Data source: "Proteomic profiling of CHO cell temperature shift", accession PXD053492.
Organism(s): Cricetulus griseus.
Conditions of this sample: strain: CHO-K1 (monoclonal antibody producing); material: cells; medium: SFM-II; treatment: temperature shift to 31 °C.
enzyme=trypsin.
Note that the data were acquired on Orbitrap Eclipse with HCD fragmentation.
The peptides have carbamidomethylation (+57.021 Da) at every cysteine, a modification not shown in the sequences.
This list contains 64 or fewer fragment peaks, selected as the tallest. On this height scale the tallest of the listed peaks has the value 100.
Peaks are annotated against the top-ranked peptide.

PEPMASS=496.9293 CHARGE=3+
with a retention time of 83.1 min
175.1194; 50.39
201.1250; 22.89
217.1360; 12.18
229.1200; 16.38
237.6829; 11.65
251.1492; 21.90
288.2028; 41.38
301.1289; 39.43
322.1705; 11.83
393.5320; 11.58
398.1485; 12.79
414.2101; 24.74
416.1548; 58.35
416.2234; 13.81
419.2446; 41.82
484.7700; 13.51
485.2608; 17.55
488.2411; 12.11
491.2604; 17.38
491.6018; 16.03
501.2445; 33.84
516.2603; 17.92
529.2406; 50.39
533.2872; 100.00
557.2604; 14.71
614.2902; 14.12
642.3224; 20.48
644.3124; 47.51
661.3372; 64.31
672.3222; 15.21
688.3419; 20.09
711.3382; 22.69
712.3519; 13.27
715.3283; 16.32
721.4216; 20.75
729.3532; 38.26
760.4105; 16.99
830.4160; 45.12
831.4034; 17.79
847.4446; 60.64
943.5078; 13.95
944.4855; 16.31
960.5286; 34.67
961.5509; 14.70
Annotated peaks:
175.1194: y1
201.1250: a2
229.1200: b2
251.1492: internal HI
288.2028: y2
301.1289: internal YH
414.2101: internal YHI
416.1548: internal DYH
419.2446: y3
501.2445: a4
516.2603: y4-17
529.2406: b4
533.2872: y4
642.3224: b5
644.3124: y5-17
661.3372: y5
688.3419: y11^2
711.3382: b6-18
729.3532: b6
760.4105: y6
830.4160: y7-17
847.4446: y7
943.5078: y8-17
960.5286: y8
Peptide: LDYHISVQNMLR
Certainty: 90%
Mods: none
Molecular formula: C65H105N19O19S
Calculated mass: 1487.7555 Da
Error: +7.1 ppm
Share of listed intensity explained: 75%
Bond coverage: 10 of 11
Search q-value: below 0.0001
Precursor neutral mass: 1487.766 Da